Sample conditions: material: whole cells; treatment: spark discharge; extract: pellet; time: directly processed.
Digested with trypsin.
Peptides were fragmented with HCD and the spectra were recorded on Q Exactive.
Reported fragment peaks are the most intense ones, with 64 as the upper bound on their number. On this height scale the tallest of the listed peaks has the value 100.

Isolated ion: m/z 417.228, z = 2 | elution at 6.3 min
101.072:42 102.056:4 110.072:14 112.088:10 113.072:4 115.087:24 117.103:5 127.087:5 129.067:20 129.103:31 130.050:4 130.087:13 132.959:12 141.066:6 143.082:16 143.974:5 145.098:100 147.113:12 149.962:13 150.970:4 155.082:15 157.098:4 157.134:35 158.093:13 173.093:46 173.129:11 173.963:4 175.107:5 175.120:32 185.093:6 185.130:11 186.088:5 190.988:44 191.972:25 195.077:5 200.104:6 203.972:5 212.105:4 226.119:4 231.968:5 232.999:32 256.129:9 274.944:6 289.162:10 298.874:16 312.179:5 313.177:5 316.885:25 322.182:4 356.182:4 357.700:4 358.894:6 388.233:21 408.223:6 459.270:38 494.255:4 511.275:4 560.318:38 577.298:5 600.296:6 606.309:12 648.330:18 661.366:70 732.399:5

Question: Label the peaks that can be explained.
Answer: R-NH3 immonium 112.088; a2 145.098; b2-H2O 155.082; y1-NH3 158.093; b2 173.093; y1 175.120; b3-H2O 256.129; y2 289.162; y6-H2O^2 322.182; y7-H2O^2 357.700; y3 388.233; prec-H2O^2 408.223; y4 459.270; y5 560.318; y6 661.366; y7 732.399

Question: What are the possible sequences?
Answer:
  TATTAVNR [very high, 99%]

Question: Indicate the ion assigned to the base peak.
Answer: Ion a2 is the peak at m/z 145.098: the first 2 residues (TA), charge 1+, minus CO.

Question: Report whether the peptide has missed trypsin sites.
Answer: Missed cleavages: none.